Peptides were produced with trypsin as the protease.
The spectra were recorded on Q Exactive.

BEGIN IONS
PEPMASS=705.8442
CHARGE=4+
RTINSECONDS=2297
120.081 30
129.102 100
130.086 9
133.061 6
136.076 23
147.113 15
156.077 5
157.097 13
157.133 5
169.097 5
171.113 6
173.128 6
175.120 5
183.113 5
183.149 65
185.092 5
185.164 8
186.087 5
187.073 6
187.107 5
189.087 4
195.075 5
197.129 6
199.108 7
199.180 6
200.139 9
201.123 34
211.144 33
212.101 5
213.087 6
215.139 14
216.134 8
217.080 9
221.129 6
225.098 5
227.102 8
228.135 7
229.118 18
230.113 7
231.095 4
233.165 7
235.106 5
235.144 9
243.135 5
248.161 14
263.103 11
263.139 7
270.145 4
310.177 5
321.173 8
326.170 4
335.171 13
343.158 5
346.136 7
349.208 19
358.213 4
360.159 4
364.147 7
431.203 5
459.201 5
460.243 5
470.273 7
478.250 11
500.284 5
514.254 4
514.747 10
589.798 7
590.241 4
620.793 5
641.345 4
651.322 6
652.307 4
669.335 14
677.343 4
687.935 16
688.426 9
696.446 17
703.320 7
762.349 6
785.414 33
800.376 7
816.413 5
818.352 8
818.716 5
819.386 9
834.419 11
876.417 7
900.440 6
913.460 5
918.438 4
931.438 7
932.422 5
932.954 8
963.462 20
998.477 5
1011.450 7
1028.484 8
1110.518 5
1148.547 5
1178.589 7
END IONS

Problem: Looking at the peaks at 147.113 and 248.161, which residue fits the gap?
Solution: That is a gap of 101.048, so it matches threonine (T) (residue mass 101.048).

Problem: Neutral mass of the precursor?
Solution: Take the m/z, subtract 1.00728, multiply what remains by 4, and you get 2819.348 Da.

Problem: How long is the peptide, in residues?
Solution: Its length is 25 residues.

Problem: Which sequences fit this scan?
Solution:
* GVPLFSSHMIDLSEESKEENIETTK (secure, 99%)

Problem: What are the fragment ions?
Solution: a(2) (129.102); immonium F (120.081); y(8) (963.462); y(3) (349.208); y(1) (147.113); y(2) (248.161); internal PLFSSH (669.335); b(2) (157.097); y(7) (834.419); y(4) (478.250); y(1)-NH3 (130.086); y(16)++ (932.954); y(10)++ (589.798); y(10) (1178.589); y(15)++ (876.417); y(21)+++ (818.716); internal FSSH (459.201); y(17)++ (998.477); y(4)-H2O (460.243); y(19)++ (1110.518); y(7)-H2O (816.413); internal PLF (358.213); internal MID (360.159)

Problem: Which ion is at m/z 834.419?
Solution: The peak at m/z 834.419 belongs to y(7), i.e. the last 7 residues (ENIETTK), charge 1+.